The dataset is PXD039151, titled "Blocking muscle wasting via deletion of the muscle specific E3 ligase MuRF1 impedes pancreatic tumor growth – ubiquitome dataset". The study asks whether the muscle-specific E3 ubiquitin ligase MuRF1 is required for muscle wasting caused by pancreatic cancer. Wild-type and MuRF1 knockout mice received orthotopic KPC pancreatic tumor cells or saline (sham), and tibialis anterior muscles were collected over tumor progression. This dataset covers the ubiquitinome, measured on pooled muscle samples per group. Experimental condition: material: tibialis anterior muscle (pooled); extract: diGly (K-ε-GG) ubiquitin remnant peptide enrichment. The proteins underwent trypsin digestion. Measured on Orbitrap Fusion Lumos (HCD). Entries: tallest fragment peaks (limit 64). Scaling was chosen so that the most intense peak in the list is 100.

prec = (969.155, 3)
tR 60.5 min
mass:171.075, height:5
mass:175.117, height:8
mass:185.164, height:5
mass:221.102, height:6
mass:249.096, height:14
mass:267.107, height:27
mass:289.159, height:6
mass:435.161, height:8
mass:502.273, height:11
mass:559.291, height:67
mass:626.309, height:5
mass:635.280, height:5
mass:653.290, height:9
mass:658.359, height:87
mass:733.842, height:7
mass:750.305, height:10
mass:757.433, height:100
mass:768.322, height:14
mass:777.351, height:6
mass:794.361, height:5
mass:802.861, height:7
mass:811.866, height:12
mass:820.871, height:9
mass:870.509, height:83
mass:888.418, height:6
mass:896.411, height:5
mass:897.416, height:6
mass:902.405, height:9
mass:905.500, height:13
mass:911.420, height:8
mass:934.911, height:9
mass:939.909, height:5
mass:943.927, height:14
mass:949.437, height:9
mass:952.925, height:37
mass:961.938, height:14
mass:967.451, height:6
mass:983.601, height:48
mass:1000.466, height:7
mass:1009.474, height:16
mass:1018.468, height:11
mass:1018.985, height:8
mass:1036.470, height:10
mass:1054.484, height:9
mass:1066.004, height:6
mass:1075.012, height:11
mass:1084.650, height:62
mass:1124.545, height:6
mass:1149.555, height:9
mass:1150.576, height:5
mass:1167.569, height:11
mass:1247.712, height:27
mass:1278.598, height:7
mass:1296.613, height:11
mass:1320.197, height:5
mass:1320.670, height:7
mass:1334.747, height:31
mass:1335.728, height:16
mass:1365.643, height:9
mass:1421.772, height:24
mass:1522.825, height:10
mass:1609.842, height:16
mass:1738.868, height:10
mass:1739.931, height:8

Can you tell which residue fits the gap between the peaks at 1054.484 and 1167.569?
Peak-to-peak difference 113.085; matches leucine or isoleucine (L/I), residue mass 113.084.

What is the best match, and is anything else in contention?
EHGESLDKASIESTSSYTLLVVGNVNR
Conf.: 0.99

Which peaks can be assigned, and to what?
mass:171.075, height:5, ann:?
mass:175.117, height:8, ann:y1
mass:185.164, height:5, ann:?
mass:221.102, height:6, ann:?
mass:249.096, height:14, ann:b2-18
mass:267.107, height:27, ann:b2
mass:289.159, height:6, ann:y2
mass:435.161, height:8, ann:b4-18
mass:502.273, height:11, ann:y4
mass:559.291, height:67, ann:y5
mass:626.309, height:5, ann:?
mass:635.280, height:5, ann:b6-18
mass:653.290, height:9, ann:b6
mass:658.359, height:87, ann:y6
mass:733.842, height:7, ann:b14-18(2+)
mass:750.305, height:10, ann:b7-18
mass:757.433, height:100, ann:y7
mass:768.322, height:14, ann:b7
mass:777.351, height:6, ann:b15-18(2+)
mass:794.361, height:5, ann:?
mass:802.861, height:7, ann:?
mass:811.866, height:12, ann:?
mass:820.871, height:9, ann:b16-18(2+)
mass:870.509, height:83, ann:y8
mass:888.418, height:6, ann:?
mass:896.411, height:5, ann:b8
mass:897.416, height:6, ann:b8 iso1
mass:902.405, height:9, ann:b17-18(2+)
mass:905.500, height:13, ann:?
mass:911.420, height:8, ann:b17(2+)
mass:934.911, height:9, ann:?
mass:939.909, height:5, ann:?
mass:943.927, height:14, ann:?
mass:949.437, height:9, ann:b9-18
mass:952.925, height:37, ann:b18-18(2+)
mass:961.938, height:14, ann:b18(2+)
mass:967.451, height:6, ann:b9
mass:983.601, height:48, ann:y9
mass:1000.466, height:7, ann:?
mass:1009.474, height:16, ann:b19-18(2+)
mass:1018.468, height:11, ann:b19(2+)
mass:1018.985, height:8, ann:?
mass:1036.470, height:10, ann:b10-18
mass:1054.484, height:9, ann:b10
mass:1066.004, height:6, ann:b20-18(2+)
mass:1075.012, height:11, ann:b20(2+)
mass:1084.650, height:62, ann:y10
mass:1124.545, height:6, ann:b21(2+)
mass:1149.555, height:9, ann:b11-18
mass:1150.576, height:5, ann:?
mass:1167.569, height:11, ann:b11
mass:1247.712, height:27, ann:y11
mass:1278.598, height:7, ann:b12-18
mass:1296.613, height:11, ann:b12
mass:1320.197, height:5, ann:y25(2+)
mass:1320.670, height:7, ann:?
mass:1334.747, height:31, ann:y12
mass:1335.728, height:16, ann:?
mass:1365.643, height:9, ann:b13-18
mass:1421.772, height:24, ann:y13
mass:1522.825, height:10, ann:y14
mass:1609.842, height:16, ann:y15
mass:1738.868, height:10, ann:y16
mass:1739.931, height:8, ann:?

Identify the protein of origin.
Titin (Ttn, A2ASS6), residues 23686 to 23712.